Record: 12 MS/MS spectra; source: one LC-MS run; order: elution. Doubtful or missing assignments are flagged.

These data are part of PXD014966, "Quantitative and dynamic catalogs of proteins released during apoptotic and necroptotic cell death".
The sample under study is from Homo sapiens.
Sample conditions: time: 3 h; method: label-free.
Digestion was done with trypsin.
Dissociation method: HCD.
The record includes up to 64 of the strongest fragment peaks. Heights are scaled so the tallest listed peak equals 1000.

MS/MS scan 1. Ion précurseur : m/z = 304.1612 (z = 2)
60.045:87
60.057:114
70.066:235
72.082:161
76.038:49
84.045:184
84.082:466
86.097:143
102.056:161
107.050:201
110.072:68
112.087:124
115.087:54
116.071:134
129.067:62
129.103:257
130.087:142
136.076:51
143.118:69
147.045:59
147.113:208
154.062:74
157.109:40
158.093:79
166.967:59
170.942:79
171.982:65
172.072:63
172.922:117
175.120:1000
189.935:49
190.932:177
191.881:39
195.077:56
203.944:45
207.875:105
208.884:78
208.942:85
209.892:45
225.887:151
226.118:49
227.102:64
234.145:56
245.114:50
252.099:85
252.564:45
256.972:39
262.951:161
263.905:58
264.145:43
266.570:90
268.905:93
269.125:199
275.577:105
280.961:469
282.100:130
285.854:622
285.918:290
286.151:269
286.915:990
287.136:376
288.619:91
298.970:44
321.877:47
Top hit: unassigned

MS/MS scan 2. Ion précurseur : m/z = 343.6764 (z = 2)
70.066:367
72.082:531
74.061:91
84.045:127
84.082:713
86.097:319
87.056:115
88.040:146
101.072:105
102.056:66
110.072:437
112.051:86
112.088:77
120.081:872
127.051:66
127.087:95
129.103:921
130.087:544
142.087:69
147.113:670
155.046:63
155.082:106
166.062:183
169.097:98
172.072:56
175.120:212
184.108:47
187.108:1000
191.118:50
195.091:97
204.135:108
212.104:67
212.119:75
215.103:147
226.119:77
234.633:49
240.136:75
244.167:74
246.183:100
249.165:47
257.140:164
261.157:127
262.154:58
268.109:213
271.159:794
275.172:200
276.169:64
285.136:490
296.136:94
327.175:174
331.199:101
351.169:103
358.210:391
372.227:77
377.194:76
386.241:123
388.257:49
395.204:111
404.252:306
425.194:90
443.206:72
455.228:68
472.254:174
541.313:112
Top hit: DVNPGGK (highly likely)
Labelled peaks: {"y1": 147.113, "y2": 204.135, "y3": 261.157, "y4": 358.210, "y5": 472.254, "b2": 215.103, "y1-18": 129.103, "y1-17": 130.087, "y5-17": 455.228, "a1": 88.040, "a2": 187.108, "int PGG": 212.104, "imm. P": 70.066, "imm. V": 72.082, "imm. K-17": 84.082, "imm. N": 87.056}

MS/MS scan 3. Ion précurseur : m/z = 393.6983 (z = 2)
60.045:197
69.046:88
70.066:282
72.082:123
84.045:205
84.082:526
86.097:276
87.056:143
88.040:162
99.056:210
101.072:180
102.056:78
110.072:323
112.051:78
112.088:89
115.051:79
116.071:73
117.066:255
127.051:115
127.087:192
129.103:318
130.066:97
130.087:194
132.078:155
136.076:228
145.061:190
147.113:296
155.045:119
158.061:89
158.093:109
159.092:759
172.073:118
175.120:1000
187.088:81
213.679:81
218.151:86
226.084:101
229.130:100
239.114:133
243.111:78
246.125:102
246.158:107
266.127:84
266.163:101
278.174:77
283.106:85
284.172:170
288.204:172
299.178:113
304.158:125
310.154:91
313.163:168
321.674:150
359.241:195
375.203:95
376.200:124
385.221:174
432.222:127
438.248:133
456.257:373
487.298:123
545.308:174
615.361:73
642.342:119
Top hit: GSWATHK (more likely than not)
Labelled peaks: {"y1": 147.113, "y2": 284.172, "y3": 385.221, "y4": 456.257, "y5": 642.342, "y5(2+)": 321.674, "b2": 145.061, "y1-18": 129.103, "y1-17": 130.087, "y2-18": 266.163, "y4-18": 438.248, "y5-17(2+)": 313.163, "b2-18": 127.051, "a2": 117.066, "int ATH": 310.154, "imm. S": 60.045, "imm. K-17": 84.082, "imm. H": 110.072, "imm. W": 159.092}

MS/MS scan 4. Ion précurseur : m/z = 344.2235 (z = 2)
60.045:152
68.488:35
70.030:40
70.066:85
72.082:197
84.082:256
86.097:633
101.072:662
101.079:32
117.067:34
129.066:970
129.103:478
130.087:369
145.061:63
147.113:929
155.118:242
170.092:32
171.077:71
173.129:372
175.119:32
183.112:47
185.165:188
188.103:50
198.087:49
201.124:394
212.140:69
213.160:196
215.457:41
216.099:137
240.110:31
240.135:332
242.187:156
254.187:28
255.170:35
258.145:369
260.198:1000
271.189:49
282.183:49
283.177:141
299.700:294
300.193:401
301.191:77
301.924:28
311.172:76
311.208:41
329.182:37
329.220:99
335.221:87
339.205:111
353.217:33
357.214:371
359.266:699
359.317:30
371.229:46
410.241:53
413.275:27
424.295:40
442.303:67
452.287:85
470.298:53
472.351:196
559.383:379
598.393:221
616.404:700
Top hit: AGSIVLK (highly likely)
Labelled peaks: {"y1": 147.113, "y2": 260.198, "y3": 359.266, "y4": 472.351, "y5": 559.383, "y6": 616.404, "b2": 129.066, "b3": 216.099, "b4": 329.182, "y1-18": 129.103, "y1-17": 130.087, "y2-18": 242.187, "y5-18(2+)": 271.189, "y6-18": 598.393, "y6-18(2+)": 299.700, "y6-17(2+)": 300.193, "b3-18": 198.087, "b4-18": 311.172, "b5-18": 410.241, "a2": 101.072, "a3": 188.103, "precursor-18(2+)": 335.221, "int GS-28": 117.067, "int GS": 145.061, "int SI-28": 173.129, "int SI-18": 183.112, "int IV-28": 185.165, "int SI": 201.124, "int IV": 213.160, "int GSI-18": 240.135, "int GSI": 258.145, "int GSIV": 357.214, "int SIVL": 413.275, "imm. S": 60.045, "imm. V": 72.082, "imm. K-17": 84.082, "imm. L/I": 86.097}

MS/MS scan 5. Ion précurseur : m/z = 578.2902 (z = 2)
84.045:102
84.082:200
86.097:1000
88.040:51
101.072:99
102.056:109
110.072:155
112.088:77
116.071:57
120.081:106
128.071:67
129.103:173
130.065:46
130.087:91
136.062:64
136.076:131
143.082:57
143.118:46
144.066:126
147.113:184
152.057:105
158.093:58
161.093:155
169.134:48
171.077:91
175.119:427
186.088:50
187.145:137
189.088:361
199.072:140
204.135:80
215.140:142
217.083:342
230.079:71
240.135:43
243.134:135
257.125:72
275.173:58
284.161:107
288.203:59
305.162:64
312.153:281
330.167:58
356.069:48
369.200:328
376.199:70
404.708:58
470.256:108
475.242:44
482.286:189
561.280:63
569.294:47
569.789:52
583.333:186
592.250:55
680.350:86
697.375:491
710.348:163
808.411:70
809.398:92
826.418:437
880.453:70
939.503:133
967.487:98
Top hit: DTLENTIGHR (highly likely)
Labelled peaks: {"y1": 175.119, "y3": 369.200, "y4": 482.286, "y5": 583.333, "y6": 697.375, "y7": 826.418, "y8": 939.503, "y8(2+)": 470.256, "b2": 217.083, "b3": 330.167, "y1-17": 158.093, "y6-17": 680.350, "y7-18": 808.411, "y7-17": 809.398, "y7-18(2+)": 404.708, "b2-18": 199.072, "b3-18": 312.153, "a1": 88.040, "a2": 189.088, "int TL-28": 187.145, "int TL": 215.140, "int LE": 243.134, "imm. E-18": 84.045, "imm. L/I": 86.097, "imm. E": 102.056, "imm. H": 110.072, "imm. R-17": 112.088}

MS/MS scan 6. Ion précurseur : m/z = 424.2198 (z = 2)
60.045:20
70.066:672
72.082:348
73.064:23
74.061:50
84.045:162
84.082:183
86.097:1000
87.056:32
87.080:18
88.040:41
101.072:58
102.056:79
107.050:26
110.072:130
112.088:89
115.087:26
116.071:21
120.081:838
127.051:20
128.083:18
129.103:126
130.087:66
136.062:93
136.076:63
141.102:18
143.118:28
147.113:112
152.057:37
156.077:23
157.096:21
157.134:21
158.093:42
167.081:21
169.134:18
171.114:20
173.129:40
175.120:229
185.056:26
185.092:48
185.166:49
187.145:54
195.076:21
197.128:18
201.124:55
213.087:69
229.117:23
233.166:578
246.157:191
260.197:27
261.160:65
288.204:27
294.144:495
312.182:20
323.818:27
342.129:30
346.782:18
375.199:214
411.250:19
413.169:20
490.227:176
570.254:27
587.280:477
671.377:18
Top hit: none found

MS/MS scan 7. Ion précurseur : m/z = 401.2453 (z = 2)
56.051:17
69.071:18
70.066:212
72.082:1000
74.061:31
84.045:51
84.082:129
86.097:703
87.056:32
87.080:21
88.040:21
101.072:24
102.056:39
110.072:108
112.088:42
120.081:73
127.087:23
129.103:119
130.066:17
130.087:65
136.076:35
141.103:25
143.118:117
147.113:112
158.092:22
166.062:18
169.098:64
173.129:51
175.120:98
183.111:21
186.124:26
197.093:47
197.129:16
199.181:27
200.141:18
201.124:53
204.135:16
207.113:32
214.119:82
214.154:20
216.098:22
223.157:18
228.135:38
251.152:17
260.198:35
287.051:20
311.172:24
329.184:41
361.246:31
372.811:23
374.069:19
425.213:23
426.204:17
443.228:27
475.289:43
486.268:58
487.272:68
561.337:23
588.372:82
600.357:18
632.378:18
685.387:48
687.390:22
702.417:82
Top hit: VNLNTIK (highly likely)
Labelled peaks: {"y1": 147.113, "y2": 260.198, "y3": 361.246, "y4": 475.289, "y5": 588.372, "y6": 702.417, "b2": 214.119, "y1-18": 129.103, "y1-17": 130.087, "y6-17": 685.387, "b2-17": 197.093, "a2": 186.124, "int NL-28": 200.141, "int NT": 216.098, "int NL": 228.135, "int LNT-18": 311.172, "int LNT": 329.184, "int NLNT": 443.228, "imm. V": 72.082, "imm. T": 74.061, "imm. K-17": 84.082, "imm. L/I": 86.097, "imm. N": 87.056}

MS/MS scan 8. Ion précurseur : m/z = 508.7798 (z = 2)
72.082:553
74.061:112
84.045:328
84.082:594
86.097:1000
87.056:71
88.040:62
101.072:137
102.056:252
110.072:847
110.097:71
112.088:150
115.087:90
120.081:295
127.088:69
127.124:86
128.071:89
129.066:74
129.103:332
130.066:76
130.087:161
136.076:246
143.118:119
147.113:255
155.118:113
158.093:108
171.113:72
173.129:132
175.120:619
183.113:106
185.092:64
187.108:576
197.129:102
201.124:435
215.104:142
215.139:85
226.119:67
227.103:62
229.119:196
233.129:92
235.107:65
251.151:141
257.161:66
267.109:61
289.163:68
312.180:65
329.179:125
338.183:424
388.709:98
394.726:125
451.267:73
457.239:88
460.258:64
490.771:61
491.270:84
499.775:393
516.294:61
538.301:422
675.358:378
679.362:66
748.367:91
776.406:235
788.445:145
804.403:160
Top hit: EVLHSYLR (more likely than not)
Labelled peaks: {"y1": 175.120, "y3": 451.267, "y4": 538.301, "y5": 675.358, "y5(2+)": 338.183, "y6": 788.445, "y6(2+)": 394.726, "b2": 229.119, "y1-17": 158.093, "y5-18(2+)": 329.179, "a1": 102.056, "a2": 201.124, "precursor-18(2+)": 499.775, "int LH": 251.151, "imm. V": 72.082, "imm. E-18": 84.045, "imm. L/I": 86.097, "imm. H": 110.072, "imm. R-17": 112.088, "imm. Y": 136.076}

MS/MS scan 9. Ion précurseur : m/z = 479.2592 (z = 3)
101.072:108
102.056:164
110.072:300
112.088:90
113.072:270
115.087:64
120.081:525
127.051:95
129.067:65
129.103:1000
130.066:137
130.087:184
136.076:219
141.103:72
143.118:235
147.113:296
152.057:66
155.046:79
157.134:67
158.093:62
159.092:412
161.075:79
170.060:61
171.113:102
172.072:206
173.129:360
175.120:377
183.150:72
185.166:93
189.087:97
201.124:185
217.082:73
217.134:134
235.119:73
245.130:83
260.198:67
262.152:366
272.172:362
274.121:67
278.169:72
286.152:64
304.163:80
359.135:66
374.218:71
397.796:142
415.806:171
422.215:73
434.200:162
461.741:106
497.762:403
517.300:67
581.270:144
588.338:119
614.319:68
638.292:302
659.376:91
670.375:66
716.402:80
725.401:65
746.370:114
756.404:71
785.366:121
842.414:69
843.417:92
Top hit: unidentified

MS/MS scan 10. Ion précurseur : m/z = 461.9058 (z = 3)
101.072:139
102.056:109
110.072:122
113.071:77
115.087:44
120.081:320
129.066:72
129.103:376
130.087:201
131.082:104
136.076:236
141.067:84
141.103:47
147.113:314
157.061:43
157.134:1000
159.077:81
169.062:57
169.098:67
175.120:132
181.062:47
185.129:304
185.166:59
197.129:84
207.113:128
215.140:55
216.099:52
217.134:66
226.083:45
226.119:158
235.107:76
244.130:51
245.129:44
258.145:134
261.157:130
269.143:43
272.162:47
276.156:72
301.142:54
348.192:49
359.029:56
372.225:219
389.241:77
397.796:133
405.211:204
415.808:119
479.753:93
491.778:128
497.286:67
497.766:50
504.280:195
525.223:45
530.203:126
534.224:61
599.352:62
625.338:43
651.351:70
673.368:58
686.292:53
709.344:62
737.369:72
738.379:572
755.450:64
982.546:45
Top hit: ASQDPFLQHVNK (highly likely)
Labelled peaks: {"y1": 147.113, "y2": 261.157, "y2(2+)": 131.082, "y4": 497.286, "y5": 625.338, "y8": 982.546, "y8(2+)": 491.778, "b2": 159.077, "y1-18": 129.103, "y1-17": 130.087, "y2-17": 244.130, "b2-18": 141.067, "imm. Q": 101.072, "imm. H": 110.072, "imm. F": 120.081}
Probably co-isolated: AISFVGSNK (2+, m/z 461.75): b2 185.129, b3 272.162, y4 405.211, y5 504.280, y6 651.351, y7 738.379

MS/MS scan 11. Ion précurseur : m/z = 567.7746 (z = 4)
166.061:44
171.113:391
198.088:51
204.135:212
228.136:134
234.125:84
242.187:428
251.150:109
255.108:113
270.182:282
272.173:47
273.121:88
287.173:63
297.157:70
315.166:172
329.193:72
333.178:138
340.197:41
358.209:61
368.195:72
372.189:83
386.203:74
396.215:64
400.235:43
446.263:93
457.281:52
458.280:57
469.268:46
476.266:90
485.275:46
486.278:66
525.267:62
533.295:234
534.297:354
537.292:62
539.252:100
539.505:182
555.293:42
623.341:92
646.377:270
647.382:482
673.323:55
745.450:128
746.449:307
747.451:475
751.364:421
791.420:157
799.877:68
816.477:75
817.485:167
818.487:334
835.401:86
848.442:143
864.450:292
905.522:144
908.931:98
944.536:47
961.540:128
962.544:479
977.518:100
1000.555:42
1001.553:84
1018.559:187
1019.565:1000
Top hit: no peptide assigned

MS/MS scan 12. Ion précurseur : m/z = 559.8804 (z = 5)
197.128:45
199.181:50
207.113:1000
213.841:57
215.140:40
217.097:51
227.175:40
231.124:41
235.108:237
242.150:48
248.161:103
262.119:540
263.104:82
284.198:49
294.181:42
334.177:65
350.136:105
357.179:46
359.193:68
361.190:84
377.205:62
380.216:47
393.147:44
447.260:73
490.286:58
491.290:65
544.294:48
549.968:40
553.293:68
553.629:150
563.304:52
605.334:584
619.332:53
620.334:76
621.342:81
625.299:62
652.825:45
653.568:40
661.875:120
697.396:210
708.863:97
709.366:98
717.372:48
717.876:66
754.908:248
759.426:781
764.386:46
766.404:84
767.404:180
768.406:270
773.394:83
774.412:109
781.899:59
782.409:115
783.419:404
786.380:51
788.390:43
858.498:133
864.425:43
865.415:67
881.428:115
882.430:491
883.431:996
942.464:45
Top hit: no confident match